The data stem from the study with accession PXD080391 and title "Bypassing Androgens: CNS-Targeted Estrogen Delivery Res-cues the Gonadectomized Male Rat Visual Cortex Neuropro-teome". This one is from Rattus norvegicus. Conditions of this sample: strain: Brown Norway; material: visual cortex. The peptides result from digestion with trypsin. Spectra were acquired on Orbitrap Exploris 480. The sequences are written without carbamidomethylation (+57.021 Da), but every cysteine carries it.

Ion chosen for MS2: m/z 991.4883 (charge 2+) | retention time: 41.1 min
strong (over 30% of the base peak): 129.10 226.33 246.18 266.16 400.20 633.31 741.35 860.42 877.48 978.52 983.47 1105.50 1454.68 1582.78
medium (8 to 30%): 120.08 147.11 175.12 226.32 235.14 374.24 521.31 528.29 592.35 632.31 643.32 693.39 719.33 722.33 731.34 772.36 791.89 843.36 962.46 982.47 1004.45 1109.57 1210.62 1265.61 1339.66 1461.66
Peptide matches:
#1 YVHKDETMTPSTAFQVK (confidence 99%)
Modified residues: none
Theoretical neutral mass: 1980.9615 Da
Mass error: +0.3 ppm
Bonds covered: 14 of 16
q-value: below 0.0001
Source protein: Contactin-1 (Cntn1, Q63198)
Protein's organism: Rattus norvegicus
Residues the ladder does not order: Y1-V2, P10-S11
Marked peaks:
| m/z | ion |
|---|---|
| 120.08 | imm F |
| 129.10 | y1-H2O |
| 147.11 | y1 |
| 235.14 | a2 |
| 246.18 | y2 |
| 266.16 | internal-HK |
| 374.24 | y3 |
| 400.20 | b3 |
| 521.31 | y4 |
| 528.29 | b4 |
| 592.35 | y5 |
| 632.31 | internal-PSTAFQ |
| 643.32 | b5 |
| 693.39 | y6 |
| 719.33 | y13-NH3++ |
| 722.33 | b13-H2O++ |
| 731.34 | b13++ |
| 772.36 | b6 |
| 791.89 | y14++ |
| 860.42 | y15++ |
| 877.48 | y8 |
| 978.52 | y9 |
| 1004.45 | b8 |
| 1105.50 | b9 |
| 1109.57 | y10 |
| 1210.62 | y11 |
| 1339.66 | y12 |
| 1454.68 | y13 |
| 1461.66 | b13 |
| 1582.78 | y14 |